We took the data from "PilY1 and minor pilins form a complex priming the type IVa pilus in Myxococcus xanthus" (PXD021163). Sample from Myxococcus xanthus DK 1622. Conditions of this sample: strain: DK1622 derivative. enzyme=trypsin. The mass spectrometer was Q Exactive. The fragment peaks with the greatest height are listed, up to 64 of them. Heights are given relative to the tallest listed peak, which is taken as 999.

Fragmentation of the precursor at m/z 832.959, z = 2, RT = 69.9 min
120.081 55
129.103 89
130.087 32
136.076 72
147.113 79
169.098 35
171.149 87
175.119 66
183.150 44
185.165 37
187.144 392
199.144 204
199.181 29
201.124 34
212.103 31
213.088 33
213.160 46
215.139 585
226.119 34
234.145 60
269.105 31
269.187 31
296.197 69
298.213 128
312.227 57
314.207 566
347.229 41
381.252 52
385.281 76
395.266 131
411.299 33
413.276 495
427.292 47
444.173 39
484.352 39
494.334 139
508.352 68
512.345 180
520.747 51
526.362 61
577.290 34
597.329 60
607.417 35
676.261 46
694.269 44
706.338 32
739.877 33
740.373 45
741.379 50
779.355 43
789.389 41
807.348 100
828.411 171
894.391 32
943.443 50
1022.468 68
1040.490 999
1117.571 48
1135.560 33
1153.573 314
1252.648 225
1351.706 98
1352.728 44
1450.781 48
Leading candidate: TIVVVLPDSGSSYISK
Estimated probability: 0.99
Mods: none; Chemical formula: C75H125N17O25; Monoisotopic mass: 1663.9033 Da; Share of listed intensity explained: 84%; Bond coverage: 12 of 15; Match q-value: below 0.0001; Protein: Cystathionine beta-synthase (MXAN_2041, Q1DAQ3); Organism: Myxococcus xanthus; Observed mass: 1663.903 Da; Residues whose order the peaks leave open: T1-I2, G10-S11, S12-Y13
Interpreted peaks:
mz,ion
147.113,y1
234.145,y2
347.229,y3
597.329,y5
741.379,y7
828.411,y8
943.443,y9
1040.490,y10
520.747,y10++
1153.573,y11
577.290,y11++
1252.648,y12
1351.706,y13
1450.781,y14
215.139,b2
314.207,b3
413.276,b4
512.345,b5
129.103,y1-H2O
130.087,y1-NH3
1135.560,y11-H2O
296.197,b3-H2O
395.266,b4-H2O
494.334,b5-H2O
607.417,b6-H2O
187.144,a2
385.281,a4
484.352,a5
171.149,int. VV-CO
185.165,int. IV-CO
199.144,int. VV
201.124,int. IS
213.088,int. PD
213.160,int. IV
298.213,int. VVV
312.227,int. IVV
411.299,int. IVVV
444.173,int. PDSGS
136.076,Y immonium